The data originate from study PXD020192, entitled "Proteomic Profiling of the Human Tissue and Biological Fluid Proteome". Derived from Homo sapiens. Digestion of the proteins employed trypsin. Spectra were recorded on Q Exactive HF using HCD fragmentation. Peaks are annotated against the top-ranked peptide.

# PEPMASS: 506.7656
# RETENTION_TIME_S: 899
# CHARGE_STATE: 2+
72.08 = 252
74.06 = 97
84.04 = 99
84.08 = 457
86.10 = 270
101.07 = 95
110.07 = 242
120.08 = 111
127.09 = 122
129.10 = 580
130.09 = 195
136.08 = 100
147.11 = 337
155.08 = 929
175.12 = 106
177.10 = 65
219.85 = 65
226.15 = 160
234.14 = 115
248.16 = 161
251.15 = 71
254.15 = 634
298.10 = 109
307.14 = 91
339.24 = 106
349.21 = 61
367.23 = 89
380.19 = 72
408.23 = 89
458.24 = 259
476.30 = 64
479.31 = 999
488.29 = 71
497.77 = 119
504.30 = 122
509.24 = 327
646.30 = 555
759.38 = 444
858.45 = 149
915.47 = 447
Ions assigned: [(147.11, "y1 +K"), (248.16, "y2 +T"), (349.21, "y3 +T"), (509.24, "y4 +C[Carbamidomethyl]"), (646.30, "y5 +H"), (759.38, "y6 +L"), (380.19, "y6++"), (858.45, "y7 +V"), (915.47, "y8 +G"), (458.24, "y8++"), (155.08, "b2 +PG"), (254.15, "b3 +V"), (367.23, "b4 +L"), (504.30, "b5 +H"), (129.10, "y1-H2O"), (130.09, "y1-NH3"), (127.09, "a2"), (226.15, "a3"), (339.24, "a4"), (476.30, "a5"), (251.15, "int. LH"), (298.10, "int. HC[Carbamidomethyl]"), (72.08, "immonium V"), (74.06, "immonium T"), (84.08, "immonium K-NH3"), (86.10, "immonium L/I"), (110.07, "immonium H")]
Sequences that fit:
#1 PGVLHC[Carbamidomethyl]TTK - confident, 99%
Modifications: carbamidomethylation on C6 | Calculated mass: 1011.5172 Da | Error: -0.5 ppm | Explained intensity: 77% | Taxon: Homo sapiens | Neutral mass: 1011.517 Da | Cleavage: one end was not made by the enzyme | Residues whose order the peaks leave open: none